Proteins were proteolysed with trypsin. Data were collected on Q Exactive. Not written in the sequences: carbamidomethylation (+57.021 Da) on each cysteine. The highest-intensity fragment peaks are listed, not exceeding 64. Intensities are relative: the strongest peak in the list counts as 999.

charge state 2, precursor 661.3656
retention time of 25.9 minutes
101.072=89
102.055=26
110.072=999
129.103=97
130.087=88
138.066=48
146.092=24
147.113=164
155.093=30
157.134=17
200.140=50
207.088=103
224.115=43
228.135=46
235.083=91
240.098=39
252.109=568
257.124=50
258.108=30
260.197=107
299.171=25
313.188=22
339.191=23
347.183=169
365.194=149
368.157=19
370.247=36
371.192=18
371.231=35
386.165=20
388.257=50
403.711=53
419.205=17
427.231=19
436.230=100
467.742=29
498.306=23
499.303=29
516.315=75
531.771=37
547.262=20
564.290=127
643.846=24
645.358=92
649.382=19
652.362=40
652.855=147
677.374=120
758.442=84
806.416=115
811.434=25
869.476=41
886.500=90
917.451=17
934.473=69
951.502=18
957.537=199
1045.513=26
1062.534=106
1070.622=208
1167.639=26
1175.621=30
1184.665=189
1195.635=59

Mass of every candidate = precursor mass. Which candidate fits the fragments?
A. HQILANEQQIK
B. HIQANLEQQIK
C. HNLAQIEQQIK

Answer: C (HNLAQIEQQIK). Matching the b and y ions to the spectrum gives 15 for A, 17 for B and 23 for C.

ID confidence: confident
Peak identities: y1 at 147.113, y2 at 260.197, y3 at 388.257, y4 at 516.315, y5 at 645.358, y6 at 758.442, y7 at 886.500, y8 at 957.537, y9 at 1070.622, y10 at 1184.665, b2 at 252.109, b3 at 365.194, b4 at 436.230, b5 at 564.290, b6 at 677.374, b6(2+) at 339.191, b7 at 806.416, b7(2+) at 403.711, b8 at 934.473, b8(2+) at 467.742, b9 at 1062.534, b9(2+) at 531.771, b10 at 1175.621, y1-H2O at 129.103, y1-NH3 at 130.087, y3-H2O at 370.247, y3-NH3 at 371.231, y4-H2O at 498.306, y7-NH3 at 869.476, y10-NH3 at 1167.639, b2-NH3 at 235.083, b3-H2O at 347.183, b4-NH3 at 419.205, b5-NH3 at 547.262, b8-NH3 at 917.451, b9-NH3 at 1045.513, a2 at 224.115, a6 at 649.382, precursor-H2O(2+) at 652.362, precursor-NH3(2+) at 652.855, int NL-CO at 200.140, int NL at 228.135, int EQ-H2O at 240.098, int QQ at 257.124, int EQ at 258.108, int NLA at 299.171, int LAQ at 313.188, int EQQ-H2O at 368.157, int QIE at 371.192, int EQQ at 386.165, int NLAQ at 427.231, imm Q at 101.072, imm E at 102.055, imm H at 110.072